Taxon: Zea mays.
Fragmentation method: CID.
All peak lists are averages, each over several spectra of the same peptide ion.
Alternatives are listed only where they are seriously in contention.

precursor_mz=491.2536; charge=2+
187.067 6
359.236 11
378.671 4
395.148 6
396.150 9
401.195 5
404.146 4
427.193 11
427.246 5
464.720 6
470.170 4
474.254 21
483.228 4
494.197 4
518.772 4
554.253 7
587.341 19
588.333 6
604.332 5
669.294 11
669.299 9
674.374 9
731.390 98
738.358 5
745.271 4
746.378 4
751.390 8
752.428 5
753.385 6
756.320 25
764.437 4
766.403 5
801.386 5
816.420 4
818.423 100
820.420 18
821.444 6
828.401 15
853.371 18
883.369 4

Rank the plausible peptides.
YSGSLDALR
Estimated confidence: confident, 99%

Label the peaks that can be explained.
{"int(DA)": 187.067, "y3": 359.236, "b4": 395.148, "y8-NH3++": 401.195, "y4": 474.254, "y5": 587.341, "y6": 674.374, "y7": 731.390, "y8-NH3": 801.386, "y8": 818.423}

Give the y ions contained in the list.
y3, y4, y5, y6, y7 and y8.

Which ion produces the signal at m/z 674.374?
The ion observed at m/z 674.374 is y6. It represents the last 6 residues (SLDALR), charge 1+.

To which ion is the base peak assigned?
At m/z 818.423 the ion is y8, which denotes the last 8 residues (SGSLDALR), charge 1+.